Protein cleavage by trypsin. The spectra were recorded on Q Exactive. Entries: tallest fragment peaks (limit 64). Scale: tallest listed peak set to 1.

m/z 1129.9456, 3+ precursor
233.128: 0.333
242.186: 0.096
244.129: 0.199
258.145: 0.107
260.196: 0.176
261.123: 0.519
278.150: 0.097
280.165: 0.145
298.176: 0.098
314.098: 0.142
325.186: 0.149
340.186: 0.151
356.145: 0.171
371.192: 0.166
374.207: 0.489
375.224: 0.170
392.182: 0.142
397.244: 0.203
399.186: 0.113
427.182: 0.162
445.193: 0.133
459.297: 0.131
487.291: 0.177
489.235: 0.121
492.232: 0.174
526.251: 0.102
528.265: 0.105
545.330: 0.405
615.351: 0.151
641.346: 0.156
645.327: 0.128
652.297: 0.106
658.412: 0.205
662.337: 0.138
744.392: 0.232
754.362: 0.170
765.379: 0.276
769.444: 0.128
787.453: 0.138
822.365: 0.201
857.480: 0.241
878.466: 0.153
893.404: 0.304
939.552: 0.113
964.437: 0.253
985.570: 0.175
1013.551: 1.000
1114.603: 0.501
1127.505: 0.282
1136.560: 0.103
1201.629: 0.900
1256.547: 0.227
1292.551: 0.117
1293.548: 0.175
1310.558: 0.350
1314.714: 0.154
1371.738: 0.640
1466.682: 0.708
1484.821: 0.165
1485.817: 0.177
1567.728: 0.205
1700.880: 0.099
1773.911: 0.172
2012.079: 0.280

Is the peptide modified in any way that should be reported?
None.

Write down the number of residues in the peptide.
Length: 30 residues.

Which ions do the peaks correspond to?
y2-H2O+ 242.186 | internal GIS 258.145 | y2+ 260.196 | internal PEE 356.145 | internal IQE 371.192 | internal IYP 374.207 | y3+ 375.224 | b3+ 392.182 | internal PYLI 487.291 | b4+ 489.235 | internal PEELG 526.251 | internal PTLSE 528.265 | y5+ 545.330 | internal PYLIQ 615.351 | internal PTLSEL 641.346 | b5+ 652.297 | y6+ 658.412 | internal PYLIQE 744.392 | b6+ 765.379 | y7-H2O+ 769.444 | y7+ 787.453 | b7+ 878.466 | y9+ 1013.551 | y10+ 1114.603 | y11+ 1201.629 | y12+ 1314.714 | y13+ 1371.738 | y14+ 1484.821 | y14+ 13C 1485.817 | y16+ 1700.880 | y19+ 2012.079

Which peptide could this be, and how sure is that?
DIYPYLIQELKPTLSELGISTPEELGIDKL
How sure: almost certain
Apparently also in the isolation window: EDSILC(+57.02)DYTNVPTVVLTPLEYAAC(+57.02)GLSEEK, 3+, precursor 1129.54. Ions: b4+ 445.193 | y4+ 492.232 | y6+ 662.337 | y7+ 822.365 | y8+ 893.404 | y9+ 964.437 | y10+ 1127.505 | y11+ 1256.547 | b11+ 1310.558 | y13+ 1466.682 | y14+ 1567.728